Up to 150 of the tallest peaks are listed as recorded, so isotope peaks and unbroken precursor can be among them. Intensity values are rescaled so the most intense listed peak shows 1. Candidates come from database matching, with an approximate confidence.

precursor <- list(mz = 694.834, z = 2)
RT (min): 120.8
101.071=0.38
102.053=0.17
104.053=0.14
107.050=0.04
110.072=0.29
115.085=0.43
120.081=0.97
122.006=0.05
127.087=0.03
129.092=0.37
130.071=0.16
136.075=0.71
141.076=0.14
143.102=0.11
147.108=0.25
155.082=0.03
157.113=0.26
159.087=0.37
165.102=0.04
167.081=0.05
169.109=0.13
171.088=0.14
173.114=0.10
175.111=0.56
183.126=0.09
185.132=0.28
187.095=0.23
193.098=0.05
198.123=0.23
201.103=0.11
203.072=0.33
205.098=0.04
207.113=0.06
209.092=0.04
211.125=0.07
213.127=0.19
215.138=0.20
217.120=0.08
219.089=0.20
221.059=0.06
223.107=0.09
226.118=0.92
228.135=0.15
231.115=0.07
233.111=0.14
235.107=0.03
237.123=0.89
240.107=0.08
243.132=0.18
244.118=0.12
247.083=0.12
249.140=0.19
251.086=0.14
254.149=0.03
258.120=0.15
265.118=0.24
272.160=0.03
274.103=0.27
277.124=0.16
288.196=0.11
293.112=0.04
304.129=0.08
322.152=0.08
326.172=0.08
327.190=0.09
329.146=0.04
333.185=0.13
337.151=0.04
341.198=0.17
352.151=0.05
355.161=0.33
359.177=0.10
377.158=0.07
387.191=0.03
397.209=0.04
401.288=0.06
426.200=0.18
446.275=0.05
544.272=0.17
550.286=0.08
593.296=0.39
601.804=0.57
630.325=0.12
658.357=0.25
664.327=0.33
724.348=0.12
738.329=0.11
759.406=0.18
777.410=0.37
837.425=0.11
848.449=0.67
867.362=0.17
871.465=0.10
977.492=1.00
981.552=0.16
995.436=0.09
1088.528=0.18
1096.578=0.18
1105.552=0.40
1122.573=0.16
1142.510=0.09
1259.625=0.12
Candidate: ADPQEAINC[Methylthio]LIR
Conf.: very strong
Modified residues: methylthio (MMTS) blocking on C9
Monoisotopic mass: 1387.6588 Da
Organism: Gallus gallus
Neutral mass: 1387.653 Da
Residues whose order the peaks leave open: A1-D2, L10-R12
Annotation: 401.29 y3, 550.29 y4, 664.33 y5, 777.41 y6, 848.45 y7, 977.49 y8, 1105.55 y9, 601.80 y10²⁺, 1088.53 y9-NH3, 544.27 y9-H2O²⁺, 593.30 y10-NH3²⁺, 329.15 int. QEA, 337.15 int. PQE-H2O, 355.16 int. PQE, 426.20 int. PQEA, 101.07 Imm-Q

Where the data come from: Sample source (organism): Gallus gallus. Sample details: strain: specific-pathogen-free White Leghorn; material: spleen; time: 4 days post-infection. Protein cleavage by trypsin. The experiment used Q Exactive as its mass spectrometer.